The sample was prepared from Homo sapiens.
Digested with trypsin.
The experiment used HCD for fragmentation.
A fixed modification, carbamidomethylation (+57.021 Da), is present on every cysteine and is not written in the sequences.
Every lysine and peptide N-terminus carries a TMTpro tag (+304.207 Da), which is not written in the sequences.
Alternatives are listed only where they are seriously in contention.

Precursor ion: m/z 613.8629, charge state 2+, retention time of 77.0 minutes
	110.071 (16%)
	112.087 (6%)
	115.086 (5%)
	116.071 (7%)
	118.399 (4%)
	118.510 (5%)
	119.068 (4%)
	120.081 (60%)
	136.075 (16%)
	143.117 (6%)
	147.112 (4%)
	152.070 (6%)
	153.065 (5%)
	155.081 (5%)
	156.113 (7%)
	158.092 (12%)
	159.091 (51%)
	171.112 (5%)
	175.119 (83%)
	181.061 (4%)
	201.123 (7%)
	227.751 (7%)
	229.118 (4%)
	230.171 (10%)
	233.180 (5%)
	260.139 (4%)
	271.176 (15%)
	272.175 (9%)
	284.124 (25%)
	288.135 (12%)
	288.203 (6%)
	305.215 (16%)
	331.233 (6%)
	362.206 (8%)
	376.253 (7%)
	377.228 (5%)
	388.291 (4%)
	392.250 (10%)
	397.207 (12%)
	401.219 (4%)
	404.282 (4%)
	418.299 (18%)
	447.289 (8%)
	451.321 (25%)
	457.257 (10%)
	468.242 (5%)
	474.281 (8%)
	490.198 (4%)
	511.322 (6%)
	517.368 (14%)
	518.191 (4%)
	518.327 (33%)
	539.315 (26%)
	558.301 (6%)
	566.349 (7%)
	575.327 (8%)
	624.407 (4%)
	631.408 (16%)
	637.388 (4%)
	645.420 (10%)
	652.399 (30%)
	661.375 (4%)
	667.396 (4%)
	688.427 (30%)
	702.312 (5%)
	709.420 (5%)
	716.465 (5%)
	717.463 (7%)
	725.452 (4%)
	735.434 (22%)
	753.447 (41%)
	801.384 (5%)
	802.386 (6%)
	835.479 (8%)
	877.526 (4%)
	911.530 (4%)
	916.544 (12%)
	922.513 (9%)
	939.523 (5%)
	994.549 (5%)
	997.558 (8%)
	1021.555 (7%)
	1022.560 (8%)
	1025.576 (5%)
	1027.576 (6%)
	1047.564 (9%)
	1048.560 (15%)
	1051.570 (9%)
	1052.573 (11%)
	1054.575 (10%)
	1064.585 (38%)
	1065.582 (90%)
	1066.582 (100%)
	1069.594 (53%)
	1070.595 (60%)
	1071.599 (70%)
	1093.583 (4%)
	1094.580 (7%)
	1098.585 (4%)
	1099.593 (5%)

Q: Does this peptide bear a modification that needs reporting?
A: Modifications to report: none.

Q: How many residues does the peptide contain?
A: 7 residues in total.

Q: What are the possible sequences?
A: SFITWLR, high

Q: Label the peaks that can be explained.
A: imm. R-NH3 112.087; imm. F 120.081; y1-NH3 158.092; imm. W 159.091; y1 175.119; y2-NH3 271.176; y2 288.203; intact tag 305.215; FIT internal 362.206; b1 392.250; ITW internal 401.219; y3-NH3 457.257; y3 474.281; a2 511.322; b2 539.315; y4-NH3 558.301; y4 575.327; a3 624.407; b3 652.399; y5 688.427; a4 725.452; b4-H2O 735.434; b4 753.447; y6 835.479; a5 911.530; b5 939.523

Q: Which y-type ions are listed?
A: y1, y2, y3, y4, y5 and y6.

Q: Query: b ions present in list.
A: b1, b2, b3, b4 and b5.